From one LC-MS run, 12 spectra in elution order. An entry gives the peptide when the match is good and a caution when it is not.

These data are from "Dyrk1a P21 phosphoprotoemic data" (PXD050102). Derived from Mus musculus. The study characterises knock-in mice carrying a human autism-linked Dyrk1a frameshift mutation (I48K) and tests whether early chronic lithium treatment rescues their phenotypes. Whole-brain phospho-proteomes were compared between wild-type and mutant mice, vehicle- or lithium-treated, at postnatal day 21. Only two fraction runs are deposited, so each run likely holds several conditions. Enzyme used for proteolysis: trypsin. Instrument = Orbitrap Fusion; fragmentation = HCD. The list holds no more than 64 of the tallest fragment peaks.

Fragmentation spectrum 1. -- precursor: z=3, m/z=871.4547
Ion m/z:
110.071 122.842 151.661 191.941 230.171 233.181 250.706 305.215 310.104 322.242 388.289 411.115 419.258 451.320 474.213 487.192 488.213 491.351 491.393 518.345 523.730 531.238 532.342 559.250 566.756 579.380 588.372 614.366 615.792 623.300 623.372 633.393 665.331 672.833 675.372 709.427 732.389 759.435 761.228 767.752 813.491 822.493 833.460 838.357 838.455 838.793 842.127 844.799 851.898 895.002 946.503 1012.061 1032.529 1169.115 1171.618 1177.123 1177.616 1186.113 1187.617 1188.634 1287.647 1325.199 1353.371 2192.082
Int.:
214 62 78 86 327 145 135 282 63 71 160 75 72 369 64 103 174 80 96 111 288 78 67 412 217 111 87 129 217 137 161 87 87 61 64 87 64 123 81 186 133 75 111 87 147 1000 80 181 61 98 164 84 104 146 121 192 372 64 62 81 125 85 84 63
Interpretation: [+304.2071]-NLTGS[+79.9663]LGGGEDK[+304.2071]GDGDK[+304.2071] (85%)
Chemical formula: C88[13C]21H182N23[15N]6O41P
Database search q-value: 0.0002
Protein: Complexin-3 (Cplx3, Q8R1B5)
Order not fixed by the main ion series: G4-D11, K12-D14, G15-D16
Annotation: 305.215 is tag ion, 419.258 is b1, 451.320 is y1, 532.342 is b2, 614.366 is y6^2, 623.372 is y3, 633.393 is b3, 759.435 is b5-98, 838.793 is p-98^3, 946.503 is b14-98^2, 1032.529 is b16-98^2, 1287.647 is b11-98

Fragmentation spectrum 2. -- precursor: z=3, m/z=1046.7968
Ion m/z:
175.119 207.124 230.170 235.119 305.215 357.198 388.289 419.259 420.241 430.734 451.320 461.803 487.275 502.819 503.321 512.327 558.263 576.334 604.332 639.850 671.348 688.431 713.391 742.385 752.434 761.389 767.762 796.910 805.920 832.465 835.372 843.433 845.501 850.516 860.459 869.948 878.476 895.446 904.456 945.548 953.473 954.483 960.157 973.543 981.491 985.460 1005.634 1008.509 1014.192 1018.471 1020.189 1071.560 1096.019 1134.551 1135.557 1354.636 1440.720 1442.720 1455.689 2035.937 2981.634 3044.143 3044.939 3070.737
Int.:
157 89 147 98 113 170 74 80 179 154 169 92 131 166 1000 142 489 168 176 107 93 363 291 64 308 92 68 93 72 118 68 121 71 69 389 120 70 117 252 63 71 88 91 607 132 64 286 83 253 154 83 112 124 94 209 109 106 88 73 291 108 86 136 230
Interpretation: [+304.2071]-DGVHFLPHASSSAQS[+79.9663]PC[+57.0215]GS[+79.9663]PGM[+15.9949]K[+304.2071] (65%); else [+304.2071]-DGVHFLPHASSS[+79.9663]AQSPC[+57.0215]GS[+79.9663]PGM[+15.9949]K[+304.2071] (10%); else [+304.2071]-DGVHFLPHASS[+79.9663]SAQSPC[+57.0215]GS[+79.9663]PGM[+15.9949]K[+304.2071] (5%); else [+304.2071]-DGVHFLPHAS[+79.9663]SSAQSPC[+57.0215]GS[+79.9663]PGM[+15.9949]K[+304.2071] (5%)
Positional isomers that this scan does not fully resolve.
Protein: Girdin (Ccdc88a, Q5SNZ0)
Annotation, assuming the first: 305.215 is tag ion, 357.198 is b4^2, 420.241 is b1, 430.734 is b5^2, 451.320 is y1, 487.275 is b6^2, 576.334 is b3, 604.332 is b8^2, 639.850 is b9^2, 688.431 is y4-64, 713.391 is b4, 752.434 is y4, 761.389 is b12-18^2, 796.910 is b13-18^2, 805.920 is b13^2, 832.465 is a5, 860.459 is b5, 869.948 is b14^2, 878.476 is y6-98, 904.456 is b15-98^2, 945.548 is a6, 973.543 is b6, 1135.557 is y8-98

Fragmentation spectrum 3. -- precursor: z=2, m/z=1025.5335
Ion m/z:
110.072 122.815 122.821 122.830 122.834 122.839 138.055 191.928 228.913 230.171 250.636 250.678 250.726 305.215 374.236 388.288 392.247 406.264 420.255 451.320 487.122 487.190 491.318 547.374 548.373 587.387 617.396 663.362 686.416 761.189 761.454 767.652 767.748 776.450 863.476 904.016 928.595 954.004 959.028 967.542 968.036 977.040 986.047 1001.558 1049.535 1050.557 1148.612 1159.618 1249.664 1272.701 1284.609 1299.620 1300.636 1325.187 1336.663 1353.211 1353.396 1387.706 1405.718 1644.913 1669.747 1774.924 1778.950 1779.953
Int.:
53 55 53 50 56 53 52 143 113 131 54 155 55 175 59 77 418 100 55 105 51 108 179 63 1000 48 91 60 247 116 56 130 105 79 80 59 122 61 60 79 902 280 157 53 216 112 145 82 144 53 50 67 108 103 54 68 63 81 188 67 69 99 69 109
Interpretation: [+304.2071]-SPSSLSANVTSS[+79.9663]PK[+304.2071] (90%)
Chemical formula: C72[13C]14H147N18[15N]4O32P
Protein: Ubiquitin carboxyl-terminal hydrolase 32 (Usp32, F8VPZ3)
Order not fixed by the main ion series: P2-S4, A7-S12
Annotation: 305.215 is tag ion, 392.247 is b1, 451.320 is y1, 548.373 is y2, 617.396 is y3-98, 663.362 is b4, 776.450 is b5, 863.476 is b6, 1387.706 is y10

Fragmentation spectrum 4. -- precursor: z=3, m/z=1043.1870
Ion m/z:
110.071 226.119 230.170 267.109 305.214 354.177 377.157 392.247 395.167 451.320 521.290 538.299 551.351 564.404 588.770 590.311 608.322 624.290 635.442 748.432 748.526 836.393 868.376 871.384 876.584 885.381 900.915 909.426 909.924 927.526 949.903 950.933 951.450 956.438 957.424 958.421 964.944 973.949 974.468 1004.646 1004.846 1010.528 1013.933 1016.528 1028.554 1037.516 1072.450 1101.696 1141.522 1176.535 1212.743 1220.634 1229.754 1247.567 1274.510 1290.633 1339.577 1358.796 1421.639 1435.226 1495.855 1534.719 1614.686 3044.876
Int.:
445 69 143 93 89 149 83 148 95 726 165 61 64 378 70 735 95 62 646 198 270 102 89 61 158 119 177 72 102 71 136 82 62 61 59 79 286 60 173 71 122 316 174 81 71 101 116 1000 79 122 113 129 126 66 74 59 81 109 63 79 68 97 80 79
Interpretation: [+304.2071]-SES[+79.9663]PTADSDASSLHEQPQQIAIK[+304.2071] (95%)
Chemical formula: C117[13C]14H214N31[15N]4O50P
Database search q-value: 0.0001
Protein: Microfibrillar-associated protein 3-like (Mfap3l, Q9D3X9)
Order not fixed by the main ion series: P4-A6, S8-D9, A10-L13
Annotation: 110.071 is imm H, 226.119 is int(QP), 267.109 is int(HE), 305.214 is tag ion, 354.177 is int(QPQ), 377.157 is int(HEQ-18), 392.247 is b1, 395.167 is int(HEQ), 451.320 is y1, 521.290 is b2, 538.299 is int(PQQIA), 551.351 is y7^2, 564.404 is y2, 590.311 is b3-98, 635.442 is y3, 748.432 is y10^2, 748.526 is y4, 836.393 is b14-98^2, 868.376 is b5-18, 876.584 is y5, 885.381 is b14^2, 900.915 is b15-98^2, 927.526 is y14^2, 949.903 is b15^2, 957.424 is b6, 964.944 is b16-98^2, 974.468 is b7-98, 1004.646 is y6, 1010.528 is p-98^3, 1013.933 is b16^2, 1028.554 is y16^2, 1037.516 is p-17^3, 1072.450 is b7, 1101.696 is y7, 1141.522 is b19-98^2, 1176.535 is b9-98, 1220.634 is y20^2, 1229.754 is y8, 1247.567 is b10-98, 1274.510 is b9, 1358.796 is y9, 1421.639 is b12-98, 1495.855 is y10, 1534.719 is b13-98, 1614.686 is b13-18

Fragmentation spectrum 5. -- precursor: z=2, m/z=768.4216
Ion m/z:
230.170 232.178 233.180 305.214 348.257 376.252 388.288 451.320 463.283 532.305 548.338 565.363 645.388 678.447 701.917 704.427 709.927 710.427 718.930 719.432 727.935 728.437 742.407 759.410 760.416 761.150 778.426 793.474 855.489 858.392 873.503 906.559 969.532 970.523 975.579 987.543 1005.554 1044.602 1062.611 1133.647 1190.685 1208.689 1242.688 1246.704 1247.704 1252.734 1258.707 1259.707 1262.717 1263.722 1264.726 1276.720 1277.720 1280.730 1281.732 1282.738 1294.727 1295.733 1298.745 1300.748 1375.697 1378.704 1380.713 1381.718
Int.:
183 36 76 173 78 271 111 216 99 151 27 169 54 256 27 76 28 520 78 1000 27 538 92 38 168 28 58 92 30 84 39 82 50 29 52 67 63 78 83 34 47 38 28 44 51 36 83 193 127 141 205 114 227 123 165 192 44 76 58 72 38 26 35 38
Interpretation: [+304.2071]-ASS[+79.9663]LDLNK[+304.2071] (99%)
Chemical formula: C51[13C]14H113N12[15N]4O23P
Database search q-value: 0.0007
Protein: RalBP1-associated Eps domain-containing protein 2 (Reps2, Q80XA6)
Order not fixed by the main ion series: none
Annotation: 305.214 is tag ion, 348.257 is a1, 376.252 is b1, 451.320 is y1, 463.283 is b2, 532.305 is b3-98, 548.338 is y2-17, 565.363 is y2, 645.388 is b4-98, 678.447 is y3, 719.432 is p-98^2, 759.410 is p-18^2, 760.416 is b5-98, 793.474 is y4, 858.392 is b5, 873.503 is b6-98, 906.559 is y5, 975.579 is y6-98, 987.543 is b7-98, 1062.611 is y7-98

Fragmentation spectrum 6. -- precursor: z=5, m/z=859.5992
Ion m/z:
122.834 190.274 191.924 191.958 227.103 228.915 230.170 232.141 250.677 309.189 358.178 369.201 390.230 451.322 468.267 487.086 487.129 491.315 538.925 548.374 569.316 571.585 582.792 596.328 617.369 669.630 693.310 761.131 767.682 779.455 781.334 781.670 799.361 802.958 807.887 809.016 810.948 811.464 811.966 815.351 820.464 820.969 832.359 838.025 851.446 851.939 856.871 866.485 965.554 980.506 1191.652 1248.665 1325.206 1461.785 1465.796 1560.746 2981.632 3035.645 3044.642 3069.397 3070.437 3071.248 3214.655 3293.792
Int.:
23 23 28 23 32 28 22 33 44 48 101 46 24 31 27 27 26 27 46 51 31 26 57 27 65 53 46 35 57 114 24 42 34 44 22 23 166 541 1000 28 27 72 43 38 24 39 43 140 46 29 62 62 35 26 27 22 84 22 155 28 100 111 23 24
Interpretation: [+304.2071]-SRS[+79.9663]PPSVS[+79.9663]PTHDPQSAMDTSLQGAM[+15.9949]GPEVSPLTVHGR (55%); else [+304.2071]-S[+79.9663]RSPPSVS[+79.9663]PTHDPQSAMDTSLQGAM[+15.9949]GPEVSPLTVHGR (15%); else [+304.2071]-SRS[+79.9663]PPS[+79.9663]VSPTHDPQSAMDTSLQGAM[+15.9949]GPEVSPLTVHGR (15%)
Positional isomers that this scan does not fully resolve.
Annotation, assuming the first: 232.141 is y2, 309.189 is b3-98^2, 358.178 is b3^2, 369.201 is y3, 390.230 is y7^2, 468.267 is y4, 569.316 is y5, 571.585 is b12^3, 582.792 is b8-98^2, 596.328 is y11^2, 617.369 is b3-98, 779.455 is y7, 781.334 is b18^3, 781.670 is b18^3 isotope, 799.361 is b11^2, 807.887 is b12-98^2, 856.871 is b12^2, 866.485 is y8, 965.554 is y9, 1191.652 is y11, 1248.665 is y12

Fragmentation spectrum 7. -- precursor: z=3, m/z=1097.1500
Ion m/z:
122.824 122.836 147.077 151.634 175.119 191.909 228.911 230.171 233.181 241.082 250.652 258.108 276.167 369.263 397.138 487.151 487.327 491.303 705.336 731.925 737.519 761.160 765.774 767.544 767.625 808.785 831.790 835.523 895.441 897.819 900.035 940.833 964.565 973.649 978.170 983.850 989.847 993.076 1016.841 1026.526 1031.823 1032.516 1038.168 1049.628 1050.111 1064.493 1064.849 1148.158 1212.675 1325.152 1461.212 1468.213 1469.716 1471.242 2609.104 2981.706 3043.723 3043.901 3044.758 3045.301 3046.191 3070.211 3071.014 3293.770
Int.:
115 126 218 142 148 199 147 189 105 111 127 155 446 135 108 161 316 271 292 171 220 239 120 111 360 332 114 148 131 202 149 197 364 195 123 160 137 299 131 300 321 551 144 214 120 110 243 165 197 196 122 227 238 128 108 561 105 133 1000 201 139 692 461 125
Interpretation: [+304.2071]-K[+304.2071]VHPFEDS[+79.9663]DS[+79.9663]SEDEVDWQDTR (35%); else [+304.2071]-K[+304.2071]VHPFEDS[+79.9663]DSS[+79.9663]EDEVDWQDTR (30%); else [+304.2071]-K[+304.2071]VHPFEDSDS[+79.9663]S[+79.9663]EDEVDWQDTR (25%)
Positional isomers that this scan does not fully resolve.
Protein: Serine/threonine-protein kinase RIO3 (Riok3, Q9DBU3)
Annotation, assuming the first: 175.119 is y1, 276.167 is y2, 369.263 is b1^2, 487.327 is b3^2, 705.336 is y5, 737.519 is b1, 973.649 is b3, 1064.493 is p-98^3

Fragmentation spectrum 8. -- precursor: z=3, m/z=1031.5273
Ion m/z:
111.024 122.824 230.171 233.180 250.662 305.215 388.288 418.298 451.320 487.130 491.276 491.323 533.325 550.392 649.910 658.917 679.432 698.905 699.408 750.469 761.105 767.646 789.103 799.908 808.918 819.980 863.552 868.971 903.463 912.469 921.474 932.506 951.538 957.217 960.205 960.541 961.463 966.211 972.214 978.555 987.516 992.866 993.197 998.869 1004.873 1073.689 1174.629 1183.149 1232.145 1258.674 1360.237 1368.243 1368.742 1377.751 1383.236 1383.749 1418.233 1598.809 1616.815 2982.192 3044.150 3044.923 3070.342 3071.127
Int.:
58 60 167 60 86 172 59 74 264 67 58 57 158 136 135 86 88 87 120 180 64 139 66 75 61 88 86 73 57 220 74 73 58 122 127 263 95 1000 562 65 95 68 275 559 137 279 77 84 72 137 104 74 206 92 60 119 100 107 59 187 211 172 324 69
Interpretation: [+304.2071]-LDNVGETRS[+79.9663]PQDRS[+79.9663]PILAEVK[+304.2071] (90%); else [+304.2071]-LDNVGET[+79.9663]RSPQDRS[+79.9663]PILAEVK[+304.2071] (5%)
Positional isomers that this scan does not fully resolve.
Chemical formula: C114[13C]14H218N32[15N]4O47P2
Protein: Voltage-gated delayed rectifier potassium channel KCNH1 (Kcnh1, Q60603)
Order not fixed by the main ion series: N3-E6, T7-S9, P10-D12, R13-S14, P15-I16
Annotation, assuming the first: 305.215 is tag ion, 418.298 is b1, 451.320 is y1, 533.325 is b2, 550.392 is y2, 649.910 is y9-98^2, 679.432 is y3, 698.905 is y9^2, 699.408 is y9^2 isotope, 750.469 is y4, 799.908 is b12-98^2, 819.980 is y12-98^2, 863.552 is y5, 868.971 is y12^2, 932.506 is b6, 961.463 is b14-98^2, 998.869 is p-98^3, 1073.689 is y7, 1174.629 is y18-98^2, 1258.674 is b9-98, 1598.809 is b12-98

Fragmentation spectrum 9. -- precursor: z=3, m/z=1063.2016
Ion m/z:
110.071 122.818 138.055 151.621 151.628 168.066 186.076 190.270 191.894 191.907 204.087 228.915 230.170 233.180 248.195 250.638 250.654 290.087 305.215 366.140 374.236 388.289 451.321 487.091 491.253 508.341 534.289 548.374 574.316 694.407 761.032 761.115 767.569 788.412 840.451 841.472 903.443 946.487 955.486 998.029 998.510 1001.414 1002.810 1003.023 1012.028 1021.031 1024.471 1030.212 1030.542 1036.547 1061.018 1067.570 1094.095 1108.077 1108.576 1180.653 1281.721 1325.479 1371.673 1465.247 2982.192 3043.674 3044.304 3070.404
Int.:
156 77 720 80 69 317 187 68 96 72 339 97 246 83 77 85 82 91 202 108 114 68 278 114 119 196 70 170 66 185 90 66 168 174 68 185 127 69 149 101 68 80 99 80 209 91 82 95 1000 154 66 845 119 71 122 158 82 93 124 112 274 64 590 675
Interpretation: [+304.2071]-S[+79.9663]AEVDDGASEK[+304.2071]ETLPEFGEGK[+304.2071] (99%)
Chemical formula: C116[13C]21H219N26[15N]6O51P
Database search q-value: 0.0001
Protein: HEAT repeat-containing protein 5A (Heatr5a, Q5PRF0)
Order not fixed by the main ion series: S1-D6, G7-T13, P15-E16, G18-E19
Annotation: 305.215 is tag ion, 451.321 is y1, 508.341 is y2, 534.289 is y7^2, 574.316 is b3-98, 694.407 is y4, 788.412 is b5-98, 841.472 is y5, 903.443 is b6-98, 955.486 is b13-98^2, 1001.414 is b6, 1012.028 is b14-98^2, 1030.542 is p-98^3, 1061.018 is b14^2, 1067.570 is y7, 1094.095 is y15^2, 1180.653 is y8

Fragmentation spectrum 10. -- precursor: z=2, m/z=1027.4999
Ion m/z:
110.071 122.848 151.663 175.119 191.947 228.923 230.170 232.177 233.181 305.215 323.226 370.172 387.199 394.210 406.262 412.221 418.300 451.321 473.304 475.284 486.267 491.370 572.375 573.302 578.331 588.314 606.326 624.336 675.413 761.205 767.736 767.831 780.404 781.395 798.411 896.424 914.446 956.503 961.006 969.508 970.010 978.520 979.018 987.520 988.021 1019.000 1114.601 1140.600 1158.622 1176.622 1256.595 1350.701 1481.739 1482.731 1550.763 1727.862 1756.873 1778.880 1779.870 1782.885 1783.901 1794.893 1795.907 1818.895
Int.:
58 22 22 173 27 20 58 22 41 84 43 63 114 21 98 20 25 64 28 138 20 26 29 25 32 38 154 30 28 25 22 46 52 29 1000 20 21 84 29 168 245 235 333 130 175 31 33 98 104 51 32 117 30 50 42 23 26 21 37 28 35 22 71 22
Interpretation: [+304.2071]-TS[+79.9663]MPLLNDPQSVPDR (99%)
Chemical formula: C78[13C]7H142N21[15N]2O31PS
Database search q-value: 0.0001
Protein: Diacylglycerol kinase iota (Dgki, D3YWQ0)
Order not fixed by the main ion series: P4-L5, L6-D8, P9-Q10, P13-D14
Annotation: 175.119 is y1, 305.215 is tag ion, 370.172 is y3-17, 387.199 is y3, 406.262 is b1, 412.221 is int(PQSV), 475.284 is b2-98, 486.267 is y4, 573.302 is y5, 606.326 is b3-98, 780.404 is y7-18, 798.411 is y7, 896.424 is b5-18, 914.446 is b5, 978.520 is p-98^2, 979.018 is p-98^2 isotope, 1158.622 is b8-98, 1256.595 is b8, 1350.701 is y12, 1481.739 is y13, 1482.731 is y13 isotope, 1550.763 is y14-98

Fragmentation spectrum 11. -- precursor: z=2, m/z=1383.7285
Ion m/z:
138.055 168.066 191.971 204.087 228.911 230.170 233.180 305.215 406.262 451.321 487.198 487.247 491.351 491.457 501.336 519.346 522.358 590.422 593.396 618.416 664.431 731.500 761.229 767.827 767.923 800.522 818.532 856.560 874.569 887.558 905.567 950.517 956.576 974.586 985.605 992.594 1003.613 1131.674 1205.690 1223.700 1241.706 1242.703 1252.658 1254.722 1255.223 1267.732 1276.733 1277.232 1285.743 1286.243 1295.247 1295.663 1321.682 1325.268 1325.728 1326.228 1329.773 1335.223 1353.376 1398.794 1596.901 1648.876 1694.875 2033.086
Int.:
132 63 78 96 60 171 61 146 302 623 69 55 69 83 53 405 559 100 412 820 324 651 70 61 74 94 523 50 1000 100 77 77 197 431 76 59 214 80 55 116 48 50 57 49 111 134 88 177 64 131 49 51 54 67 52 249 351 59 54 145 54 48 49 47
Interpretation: [+304.2071]-TLVLSSS[+79.9663]PTS[+79.9663]PTQEPLAAAK[+304.2071] (85%)
Chemical formula: C103[13C]14H200N24[15N]4O43P2
Protein: Rab-3A-interacting protein (Rab3ip, Q68EF0)
Order not fixed by the main ion series: P8-S10, P11-T12, P15-L16
Annotation: 305.215 is tag ion, 406.262 is b1, 451.321 is y1, 491.351 is a2, 501.336 is b2-18, 519.346 is b2, 522.358 is y2, 590.422 is a3, 593.396 is y3, 618.416 is b3, 664.431 is y4, 731.500 is b4, 800.522 is b5-18, 818.532 is b5, 874.569 is y6, 887.558 is b6-18, 905.567 is b6, 974.586 is b7-98, 985.605 is y7-18, 1003.613 is y7, 1131.674 is y8, 1252.658 is b9-18, 1329.773 is y10, 1398.794 is y11-98, 1596.901 is y13-98, 1694.875 is y13

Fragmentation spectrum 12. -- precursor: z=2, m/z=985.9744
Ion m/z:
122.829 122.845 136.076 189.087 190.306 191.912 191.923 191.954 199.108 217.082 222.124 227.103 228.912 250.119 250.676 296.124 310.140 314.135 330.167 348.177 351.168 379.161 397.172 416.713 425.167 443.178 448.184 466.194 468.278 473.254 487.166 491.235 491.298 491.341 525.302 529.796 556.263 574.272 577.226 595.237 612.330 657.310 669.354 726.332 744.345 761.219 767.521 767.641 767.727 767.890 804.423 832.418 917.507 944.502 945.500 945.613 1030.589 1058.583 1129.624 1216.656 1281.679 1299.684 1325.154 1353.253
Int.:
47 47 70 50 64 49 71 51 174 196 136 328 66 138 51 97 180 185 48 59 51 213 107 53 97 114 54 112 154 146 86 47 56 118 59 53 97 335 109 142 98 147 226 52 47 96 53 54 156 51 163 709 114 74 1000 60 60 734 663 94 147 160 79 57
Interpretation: [+304.2071]-YGSGYLLAST[+79.9663]PESEL (99%)
Chemical formula: C79[13C]7H133N16[15N]2O32P
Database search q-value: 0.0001
Protein: Sodium-dependent neutral amino acid transporter SLC6A17 (Slc6a17, Q8BJI1)
Order not fixed by the main ion series: P11-E12, S13-L15
Annotation: 136.076 is imm Y, 189.087 is int(ES-28), 199.108 is int(PE-28), 217.082 is int(ES), 227.103 is int(PE), 296.124 is int(PES-18), 314.135 is int(PES), 330.167 is y3-18, 348.177 is y3, 443.178 is int(PESE), 468.278 is b1, 525.302 is b2, 556.263 is y5-18, 574.272 is y5, 612.330 is b3, 657.310 is y6-98, 669.354 is b4, 744.345 is y7-98, 804.423 is a5, 832.418 is b5, 917.507 is a6, 945.500 is b6, 1030.589 is a7, 1058.583 is b7, 1129.624 is b8, 1216.656 is b9, 1299.684 is b10-98